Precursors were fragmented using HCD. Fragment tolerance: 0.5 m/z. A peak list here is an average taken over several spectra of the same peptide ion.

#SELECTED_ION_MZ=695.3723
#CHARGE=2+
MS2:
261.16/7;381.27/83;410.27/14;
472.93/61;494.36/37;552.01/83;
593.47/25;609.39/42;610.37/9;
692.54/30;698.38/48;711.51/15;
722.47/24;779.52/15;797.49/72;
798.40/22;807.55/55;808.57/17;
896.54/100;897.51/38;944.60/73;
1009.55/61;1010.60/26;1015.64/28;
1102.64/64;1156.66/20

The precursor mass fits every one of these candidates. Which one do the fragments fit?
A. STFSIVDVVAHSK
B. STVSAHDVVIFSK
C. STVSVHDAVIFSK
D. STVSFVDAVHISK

STVSAHDVVIFSK, listed as B.

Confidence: 0.99
Assigned peaks:
m/z 381.27: y3
m/z 494.36: y4
m/z 593.47: y5
m/z 692.54: y6
m/z 807.55: y7
m/z 944.60: y8
m/z 472.93: y8++
m/z 1015.64: y9
m/z 1102.64: y10
m/z 552.01: y10++
m/z 698.38: b7
m/z 797.49: b8
m/z 896.54: b9
m/z 1009.55: b10
m/z 1156.66: b11
m/z 779.52: b8-H2O
m/z 798.40: b8 isotope
m/z 808.57: y7 isotope
m/z 897.51: b9 isotope
m/z 1010.60: b10 isotope